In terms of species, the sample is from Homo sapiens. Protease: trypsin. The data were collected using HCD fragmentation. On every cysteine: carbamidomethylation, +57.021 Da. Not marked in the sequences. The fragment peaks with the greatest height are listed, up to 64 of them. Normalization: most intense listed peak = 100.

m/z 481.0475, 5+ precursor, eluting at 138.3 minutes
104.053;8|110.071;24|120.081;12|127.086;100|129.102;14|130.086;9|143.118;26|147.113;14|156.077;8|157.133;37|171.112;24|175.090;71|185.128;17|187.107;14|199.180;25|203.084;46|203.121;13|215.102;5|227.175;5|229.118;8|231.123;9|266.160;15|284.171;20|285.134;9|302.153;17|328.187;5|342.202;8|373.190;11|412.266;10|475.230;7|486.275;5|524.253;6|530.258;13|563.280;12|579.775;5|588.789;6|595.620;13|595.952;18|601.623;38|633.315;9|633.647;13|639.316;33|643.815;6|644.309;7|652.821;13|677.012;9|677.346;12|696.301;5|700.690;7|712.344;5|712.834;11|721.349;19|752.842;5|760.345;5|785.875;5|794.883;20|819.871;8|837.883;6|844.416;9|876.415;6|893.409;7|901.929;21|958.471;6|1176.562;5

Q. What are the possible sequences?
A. {"AMVALIDVFHQYSGREGDKHK": "confident"}

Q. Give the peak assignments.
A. 104.053: imm(M) | 110.071: imm(H) | 120.081: imm(F) | 129.102: y1-H2O | 130.086: y1-NH3 | 143.118: internal-VA-CO | 147.113: y1 | 157.133: internal-AL-CO | 171.112: internal-VA | 175.090: a2 | 185.128: internal-AL | 187.107: internal-DV-CO | 199.180: internal-LI-CO | 203.084: b2 | 215.102: internal-DV | 227.175: internal-LI | 229.118: internal-ID | 266.160: y2-H2O | 284.171: y2 | 285.134: internal-FH | 302.153: b3 | 328.187: internal-IDV | 342.202: internal-LID | 373.190: b4 | 412.266: y3 | 486.275: b5 | 530.258: y13+++ | 563.280: y14+++ | 588.789: y10++ | 601.623: y15+++ | 639.316: y16+++ | 643.815: y11-H2O++ | 644.309: y11-NH3++ | 652.821: y11++ | 677.012: y17+++ | 677.346: y17+++ isotope | 700.690: y18+++ | 712.344: y12-H2O++ | 712.834: y12-NH3++ | 721.349: y12++ | 785.875: y13-H2O++ | 794.883: y13++ | 844.416: y14++ | 893.409: y15-NH3++ | 901.929: y15++ | 958.471: y16++

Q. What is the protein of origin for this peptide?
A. Protein S100-B (S100B, P04271), residues 7 to 27.

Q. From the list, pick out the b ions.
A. b2, b3, b4 and b5.

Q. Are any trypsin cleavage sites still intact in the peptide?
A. The number of missed sites is 2: after R15 and K19.